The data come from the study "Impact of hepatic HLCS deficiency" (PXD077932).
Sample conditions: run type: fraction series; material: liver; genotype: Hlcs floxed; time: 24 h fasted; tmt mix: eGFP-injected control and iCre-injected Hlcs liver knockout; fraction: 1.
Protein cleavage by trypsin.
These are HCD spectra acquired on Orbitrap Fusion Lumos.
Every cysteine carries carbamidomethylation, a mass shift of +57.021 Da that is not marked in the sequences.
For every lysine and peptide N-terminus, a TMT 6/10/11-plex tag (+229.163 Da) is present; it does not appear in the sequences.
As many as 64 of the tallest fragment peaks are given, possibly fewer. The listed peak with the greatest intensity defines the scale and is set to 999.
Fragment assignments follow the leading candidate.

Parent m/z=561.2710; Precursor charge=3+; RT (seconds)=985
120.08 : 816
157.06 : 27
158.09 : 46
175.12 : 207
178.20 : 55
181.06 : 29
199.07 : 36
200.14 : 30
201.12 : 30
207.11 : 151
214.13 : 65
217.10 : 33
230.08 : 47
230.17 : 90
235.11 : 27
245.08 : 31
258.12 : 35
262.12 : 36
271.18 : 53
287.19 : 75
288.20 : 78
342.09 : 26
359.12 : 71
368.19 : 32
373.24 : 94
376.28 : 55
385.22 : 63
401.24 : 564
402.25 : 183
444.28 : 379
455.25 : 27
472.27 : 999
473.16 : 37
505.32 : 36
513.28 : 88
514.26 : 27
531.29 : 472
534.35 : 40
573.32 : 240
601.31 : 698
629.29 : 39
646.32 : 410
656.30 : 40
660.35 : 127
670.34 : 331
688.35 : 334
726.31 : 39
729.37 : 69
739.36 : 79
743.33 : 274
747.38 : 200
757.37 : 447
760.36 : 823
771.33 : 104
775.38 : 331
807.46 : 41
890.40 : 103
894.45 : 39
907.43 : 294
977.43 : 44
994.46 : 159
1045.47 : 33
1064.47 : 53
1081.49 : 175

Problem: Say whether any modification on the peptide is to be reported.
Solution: Nope.

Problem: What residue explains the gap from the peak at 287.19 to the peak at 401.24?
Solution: Peak-to-peak difference 114.05; matches asparagine (N), residue mass 114.04.

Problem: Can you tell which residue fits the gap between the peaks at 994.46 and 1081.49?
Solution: The step is 87.03; serine (S) has residue mass 87.03 and matches it.

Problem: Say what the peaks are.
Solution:
| m/z | ion |
|---|---|
| 175.12 | y1 +R |
| 288.20 | y2 +L |
| 402.25 | y3 +N |
| 531.29 | y4 +E |
| 646.32 | y5 +D |
| 760.36 | y6 +N |
| 907.43 | y7 +F |
| 994.46 | y8 +S |
| 1081.49 | y9 +S |
| 287.19 | b1 +G |
| 401.24 | b2 +N |
| 472.27 | b3 +A |
| 601.31 | b4 +E |
| 688.35 | b5 +S |
| 775.38 | b6 +S |
| 158.09 | y1-NH3 |
| 271.18 | y2-NH3 |
| 385.22 | y3-NH3 |
| 513.28 | y4-H2O |
| 514.26 | y4-NH3 |
| 629.29 | y5-NH3 |
| 743.33 | y6-NH3 |
| 890.40 | y7-NH3 |
| 977.43 | y8-NH3 |
| 1064.47 | y9-NH3 |
| 455.25 | b3-NH3 |
| 670.34 | b5-H2O |
| 757.37 | b6-H2O |
| 373.24 | a2 |
| 444.28 | a3 |
| 573.32 | a4 |
| 660.35 | a5 |
| 747.38 | a6 |
| 207.11 | internal SF-CO |
| 217.10 | internal SF-H2O |
| 230.08 | internal ND |
| 235.11 | internal SF |
| 245.08 | internal DE |
| 262.12 | internal FN |
| 359.12 | internal NDE |
| 473.16 | internal NDEN |
| 120.08 | imm(F) |
| 230.17 | tag ion |

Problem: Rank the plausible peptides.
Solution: GNAESSFNDENLR
How sure: 0.99

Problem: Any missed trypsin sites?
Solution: No missed sites.

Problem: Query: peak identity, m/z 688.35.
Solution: The annotation at m/z 688.35 is b5, which stands for the first 5 residues (GNAES), charge 1+.